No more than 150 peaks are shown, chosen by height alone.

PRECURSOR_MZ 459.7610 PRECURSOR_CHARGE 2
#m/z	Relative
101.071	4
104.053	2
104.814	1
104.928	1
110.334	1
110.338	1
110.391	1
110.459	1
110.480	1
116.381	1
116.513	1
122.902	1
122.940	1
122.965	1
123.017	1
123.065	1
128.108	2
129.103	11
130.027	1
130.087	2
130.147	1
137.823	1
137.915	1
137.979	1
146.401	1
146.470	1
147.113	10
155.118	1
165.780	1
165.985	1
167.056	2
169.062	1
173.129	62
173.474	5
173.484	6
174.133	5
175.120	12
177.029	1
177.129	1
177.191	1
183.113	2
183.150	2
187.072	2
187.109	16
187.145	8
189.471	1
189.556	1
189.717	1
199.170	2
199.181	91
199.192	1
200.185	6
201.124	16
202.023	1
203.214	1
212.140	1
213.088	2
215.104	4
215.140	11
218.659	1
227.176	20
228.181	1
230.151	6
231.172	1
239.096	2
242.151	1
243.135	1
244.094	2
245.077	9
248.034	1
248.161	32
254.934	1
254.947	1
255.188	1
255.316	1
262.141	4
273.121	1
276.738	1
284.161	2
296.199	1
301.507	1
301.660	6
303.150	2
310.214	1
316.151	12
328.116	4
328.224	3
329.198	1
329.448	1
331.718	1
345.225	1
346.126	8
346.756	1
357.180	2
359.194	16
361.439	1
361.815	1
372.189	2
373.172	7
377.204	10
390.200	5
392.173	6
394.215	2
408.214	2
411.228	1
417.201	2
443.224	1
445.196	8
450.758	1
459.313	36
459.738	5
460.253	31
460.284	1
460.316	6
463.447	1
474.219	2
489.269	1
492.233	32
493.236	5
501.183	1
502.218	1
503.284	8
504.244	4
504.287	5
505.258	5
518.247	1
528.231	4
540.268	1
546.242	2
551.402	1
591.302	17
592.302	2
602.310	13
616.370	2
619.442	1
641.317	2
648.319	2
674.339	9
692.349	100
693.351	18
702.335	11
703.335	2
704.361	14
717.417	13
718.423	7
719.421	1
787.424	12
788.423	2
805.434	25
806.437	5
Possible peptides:
- LLTVDETK [99%]
Formula: C40H71N9O15
Error: +0.5 ppm
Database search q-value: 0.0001
From protein: Rhodanese-like domain protein (DVU_2752, Q727V2)
Species: Nitratidesulfovibrio vulgaris
Neutral mass: 917.507 Da
Residues the ladder does not order: none
Annotation: [(692.349, "y6"), (199.181, "a2"), (248.161, "y2"), (492.233, "y4"), (805.434, "y7"), (227.176, "b2"), (693.351, "y6 13C"), (591.302, "y5"), (359.194, "y3-H2O"), (187.109, "int(VD-CO)"), (316.151, "int(TVD)"), (787.424, "y7-H2O"), (215.140, "int(LT)"), (129.103, "y1-H2O"), (377.204, "y3"), (147.113, "y1"), (245.077, "int(DE)"), (674.339, "y6-H2O"), (187.145, "int(LT-CO)"), (346.126, "int(DET)"), (445.196, "int(TVDE)"), (200.185, "a2 13C"), (230.151, "y2-H2O"), (806.437, "y7 13C"), (493.236, "y4 13C"), (328.116, "int(DET-H2O)"), (215.104, "int(VD)"), (328.224, "b3"), (130.087, "y1-NH3"), (788.423, "y7-H2O 13C"), (474.219, "y4-H2O"), (394.215, "y7-H2O^2"), (592.302, "y5 13C"), (450.758, "prec-H2O^2"), (310.214, "b3-H2O"), (228.181, "b2 13C")]
Apparently also in the isolation window: TVTLIQDK, 2+, precursor 459.27. Ions: b2 201.124, y2 262.141, y3 390.200, y4 503.284, y5 616.370, y6 717.417

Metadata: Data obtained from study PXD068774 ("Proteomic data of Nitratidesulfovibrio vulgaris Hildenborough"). The sample originates from Nitratidesulfovibrio vulgaris str. Hildenborough. Cell pellets freeze-thaw lysed, deoxycholate, DTT/IAA, in-solution trypsin digestion, BSA spike, C18 ziptip desalting; nanoLC C18 120-min gradient, Orbitrap Fusion positive mode, CID MS2 in ion trap, label-free. Experimental condition: strain: Hildenborough DSM 644; material: whole cell pellet; treatment: no sulfamethoxazole; dose: 0 µM; medium: hydrogen, acetate, sulfate; time: day 31, late stationary phase; extract: tryptic digest of crude extract. Proteins were digested with trypsin. Setup: Orbitrap Fusion, HCD.